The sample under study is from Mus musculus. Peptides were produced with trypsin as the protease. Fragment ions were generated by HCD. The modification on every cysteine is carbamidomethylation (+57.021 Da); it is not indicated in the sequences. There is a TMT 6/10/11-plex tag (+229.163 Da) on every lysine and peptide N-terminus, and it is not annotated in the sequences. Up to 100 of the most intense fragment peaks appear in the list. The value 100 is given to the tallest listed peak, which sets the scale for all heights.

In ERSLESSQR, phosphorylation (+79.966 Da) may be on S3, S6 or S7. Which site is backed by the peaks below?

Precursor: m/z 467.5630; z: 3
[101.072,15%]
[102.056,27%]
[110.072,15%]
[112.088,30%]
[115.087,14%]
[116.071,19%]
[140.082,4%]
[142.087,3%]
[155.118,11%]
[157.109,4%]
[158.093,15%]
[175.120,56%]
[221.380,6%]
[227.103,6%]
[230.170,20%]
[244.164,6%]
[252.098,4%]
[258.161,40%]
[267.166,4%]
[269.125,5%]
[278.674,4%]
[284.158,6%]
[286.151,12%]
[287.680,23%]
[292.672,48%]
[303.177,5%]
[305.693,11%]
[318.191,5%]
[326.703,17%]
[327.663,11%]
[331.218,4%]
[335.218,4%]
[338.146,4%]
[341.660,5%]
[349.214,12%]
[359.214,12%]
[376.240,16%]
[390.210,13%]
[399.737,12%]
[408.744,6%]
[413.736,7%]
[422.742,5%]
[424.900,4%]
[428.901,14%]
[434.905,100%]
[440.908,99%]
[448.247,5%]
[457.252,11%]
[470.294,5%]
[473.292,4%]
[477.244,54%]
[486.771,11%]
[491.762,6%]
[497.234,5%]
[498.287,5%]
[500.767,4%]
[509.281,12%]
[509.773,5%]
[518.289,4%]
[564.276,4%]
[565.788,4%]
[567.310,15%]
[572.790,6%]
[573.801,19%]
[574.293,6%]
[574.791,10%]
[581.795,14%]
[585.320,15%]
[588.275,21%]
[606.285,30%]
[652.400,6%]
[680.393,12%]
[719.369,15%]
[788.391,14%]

Site assignment: S3 (ERS[Phospho]LESSQR). y(4)+ at 477.244, y(5)+ at 606.285 and y(6)+ at 719.369 can be explained by S3 but not by S6. The fragment evidence, y(4)+ at 477.244, y(5)+ at 606.285 and y(6)+ at 719.369, agrees with S3 but not with S7.

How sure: firm, 99%
Fragment matches:
* 101.072 = imm. Q
* 102.056 = imm. E
* 112.088 = imm. R-NH3
* 157.109 = y(1)-H2O+
* 158.093 = y(1)-NH3+
* 175.120 = y(1)+
* 230.170 = cleaved tag
* 258.161 = b(2)++
* 286.151 = y(2)-NH3+
* 292.672 = b(3)-H3PO4++
* 303.177 = y(2)+
* 331.218 = a(1)+
* 341.660 = b(3)++
* 349.214 = b(4)-H3PO4++
* 359.214 = b(1)+
* 390.210 = y(3)+
* 413.736 = b(5)-H3PO4++
* 434.905 = precursor-H3PO4+++
* 457.252 = b(6)-H3PO4++
* 477.244 = y(4)+
* 497.234 = b(6)-H2O++
* 498.287 = b(2)-NH3+
* 500.767 = b(7)-H3PO4++
* 588.275 = y(5)-H2O+
* 606.285 = y(5)+
* 719.369 = y(6)+
* 788.391 = y(7)-H3PO4+